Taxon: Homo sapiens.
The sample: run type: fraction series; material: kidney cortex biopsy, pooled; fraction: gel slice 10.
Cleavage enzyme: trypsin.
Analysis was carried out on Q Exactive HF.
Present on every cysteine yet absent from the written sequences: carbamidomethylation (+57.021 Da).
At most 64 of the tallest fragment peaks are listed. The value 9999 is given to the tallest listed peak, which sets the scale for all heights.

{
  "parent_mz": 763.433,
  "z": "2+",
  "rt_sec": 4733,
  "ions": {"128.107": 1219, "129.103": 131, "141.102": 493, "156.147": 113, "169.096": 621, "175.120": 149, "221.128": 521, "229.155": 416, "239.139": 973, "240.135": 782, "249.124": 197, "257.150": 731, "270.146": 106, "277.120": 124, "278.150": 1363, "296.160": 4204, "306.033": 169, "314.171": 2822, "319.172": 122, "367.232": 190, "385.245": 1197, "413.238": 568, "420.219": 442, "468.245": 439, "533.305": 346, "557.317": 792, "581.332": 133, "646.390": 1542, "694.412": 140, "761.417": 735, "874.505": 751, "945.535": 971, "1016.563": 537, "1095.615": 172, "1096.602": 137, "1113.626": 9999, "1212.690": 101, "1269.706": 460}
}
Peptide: (ac)-LTGVPAALDLITSGR
Chance of being right: 85%
Elemental formula: C67H116N18O22
Protein's organism: Homo sapiens
Observed mass: 1524.851 Da
Order taken from the database: L1-T2, S13-G14
Annotation: {"128.107": "a1", "141.102": "internal PA-28", "169.096": "internal PA", "175.120": "y1", "229.155": "a2", "239.139": "b2-18", "240.135": "internal PAA", "257.150": "b2", "296.160": "b3-18", "314.171": "b3", "319.172": "y3", "385.245": "a4", "413.238": "b4", "420.219": "y4", "468.245": "internal PAALD", "533.305": "y5", "557.317": "y11^2", "581.332": "b6", "646.390": "y6", "761.417": "y7", "874.505": "y8", "945.535": "y9", "1016.563": "y10", "1095.615": "y11-18", "1096.602": "y11-17", "1113.626": "y11", "1212.690": "y12", "1269.706": "y13"}